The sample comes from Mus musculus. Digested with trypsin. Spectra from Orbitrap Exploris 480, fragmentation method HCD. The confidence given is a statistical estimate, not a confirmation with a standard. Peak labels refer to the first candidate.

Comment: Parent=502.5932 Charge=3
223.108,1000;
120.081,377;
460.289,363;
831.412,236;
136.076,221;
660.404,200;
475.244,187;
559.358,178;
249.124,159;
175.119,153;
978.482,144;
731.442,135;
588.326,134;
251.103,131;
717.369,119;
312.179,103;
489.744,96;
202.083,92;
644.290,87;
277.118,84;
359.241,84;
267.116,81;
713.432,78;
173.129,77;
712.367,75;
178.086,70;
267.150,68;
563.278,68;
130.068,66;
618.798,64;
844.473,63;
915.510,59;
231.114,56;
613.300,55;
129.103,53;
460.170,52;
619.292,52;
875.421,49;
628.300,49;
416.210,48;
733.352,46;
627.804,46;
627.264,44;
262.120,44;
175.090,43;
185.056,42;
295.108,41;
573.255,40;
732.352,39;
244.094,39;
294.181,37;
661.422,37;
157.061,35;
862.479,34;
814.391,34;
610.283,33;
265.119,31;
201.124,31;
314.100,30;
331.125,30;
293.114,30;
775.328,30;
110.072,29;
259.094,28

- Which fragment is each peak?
  - y1 +R, 175.12
- y3 +AL, 359.24
- y4 +T, 460.29
- y5 +V, 559.36
- y6 +T, 660.40
- y7 +A, 731.44
- y8 +M, 862.48
- y11++ +EIA, 588.33
- b2 +SN, 202.08
- b3 +E, 331.13
- b4 +E, 460.17
- b5 +I, 573.26
- b6 +A, 644.29
- b7 +M, 775.33
- y7-H2O, 713.43
- y8-H2O, 844.47
- y9-H2O, 915.51
- b2-NH3, 185.06
- b3-NH3, 314.10
- b6-NH3, 627.26

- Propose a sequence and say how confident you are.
  SNEEIAMATVTALR
Estimated probability: 99%